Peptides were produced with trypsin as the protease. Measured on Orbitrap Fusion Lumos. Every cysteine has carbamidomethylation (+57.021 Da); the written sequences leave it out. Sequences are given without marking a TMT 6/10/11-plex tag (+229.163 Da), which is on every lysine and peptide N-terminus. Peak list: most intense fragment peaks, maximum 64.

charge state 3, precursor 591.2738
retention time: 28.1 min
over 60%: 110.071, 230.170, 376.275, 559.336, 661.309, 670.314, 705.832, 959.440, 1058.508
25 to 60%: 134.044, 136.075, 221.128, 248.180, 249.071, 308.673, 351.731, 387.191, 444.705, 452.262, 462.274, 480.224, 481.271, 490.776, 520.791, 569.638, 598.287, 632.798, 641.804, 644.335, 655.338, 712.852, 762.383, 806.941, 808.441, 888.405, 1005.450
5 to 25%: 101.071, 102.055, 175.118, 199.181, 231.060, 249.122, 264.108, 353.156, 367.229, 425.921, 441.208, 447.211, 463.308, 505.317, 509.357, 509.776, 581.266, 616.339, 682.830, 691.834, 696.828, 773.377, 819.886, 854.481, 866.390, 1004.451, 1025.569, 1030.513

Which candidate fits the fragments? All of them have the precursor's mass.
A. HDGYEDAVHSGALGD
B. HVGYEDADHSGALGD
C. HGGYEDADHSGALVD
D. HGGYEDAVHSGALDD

Result: D, HGGYEDAVHSGALDD. Per candidate, the matched b and y ions number 3 for A, 3 for B, 11 for C and 17 for D.

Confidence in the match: very high, 99%
Peak labels: 134.044 is y1, 249.071 is y2, 367.229 is b1, 481.271 is b3, 644.335 is b4, 773.377 is b5, 387.191 is b5^2, 888.405 is b6, 444.705 is b6^2, 959.440 is b7, 480.224 is b7^2, 1058.508 is b8, 598.287 is b9^2, 641.804 is b10^2, 670.314 is b11^2, 705.832 is b12^2, 819.886 is b14^2, 231.060 is y2-H2O, 632.798 is b10-H2O^2, 661.309 is b11-H2O^2, 696.828 is b12-H2O^2, 616.339 is a4, 1030.513 is a8, 353.156 is internal HSGA, 102.055 is imm E, 110.071 is imm H, 136.075 is imm Y, 230.170 is intact tag